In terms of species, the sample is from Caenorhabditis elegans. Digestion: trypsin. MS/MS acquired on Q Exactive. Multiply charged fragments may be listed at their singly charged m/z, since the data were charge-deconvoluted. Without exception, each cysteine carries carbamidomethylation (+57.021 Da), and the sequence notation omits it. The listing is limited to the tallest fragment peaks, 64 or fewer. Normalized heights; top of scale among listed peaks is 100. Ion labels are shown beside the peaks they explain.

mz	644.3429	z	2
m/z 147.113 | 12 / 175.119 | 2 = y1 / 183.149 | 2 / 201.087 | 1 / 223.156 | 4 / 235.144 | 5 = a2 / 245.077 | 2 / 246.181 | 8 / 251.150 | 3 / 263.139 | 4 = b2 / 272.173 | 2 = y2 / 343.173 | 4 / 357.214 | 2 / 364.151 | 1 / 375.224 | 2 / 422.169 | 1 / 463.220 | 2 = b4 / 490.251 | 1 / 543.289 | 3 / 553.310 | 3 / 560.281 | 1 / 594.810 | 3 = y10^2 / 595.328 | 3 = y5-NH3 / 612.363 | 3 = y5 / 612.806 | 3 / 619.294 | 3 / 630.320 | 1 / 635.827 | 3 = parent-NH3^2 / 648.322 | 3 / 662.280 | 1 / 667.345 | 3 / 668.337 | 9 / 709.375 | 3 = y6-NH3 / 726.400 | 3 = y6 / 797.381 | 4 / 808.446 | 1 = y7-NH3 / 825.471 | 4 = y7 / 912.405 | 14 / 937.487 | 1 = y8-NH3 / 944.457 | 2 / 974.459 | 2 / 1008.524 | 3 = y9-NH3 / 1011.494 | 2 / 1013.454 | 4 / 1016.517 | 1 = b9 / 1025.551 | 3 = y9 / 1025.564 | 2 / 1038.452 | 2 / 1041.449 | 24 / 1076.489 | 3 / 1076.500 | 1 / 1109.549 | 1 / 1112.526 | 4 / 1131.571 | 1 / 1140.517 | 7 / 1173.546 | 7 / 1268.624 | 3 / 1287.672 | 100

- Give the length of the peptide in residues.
  It has 11 residues.

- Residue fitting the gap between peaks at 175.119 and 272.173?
  A residue mass of 97.053, that of proline (P), matches the observed gap of 97.054.

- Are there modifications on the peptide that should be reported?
  Negative.

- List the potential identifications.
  {"VYAEVNPSRPR": "very strong"}

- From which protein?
  Casein kinase II subunit alpha (kin-3, P18334), residues 10 to 20.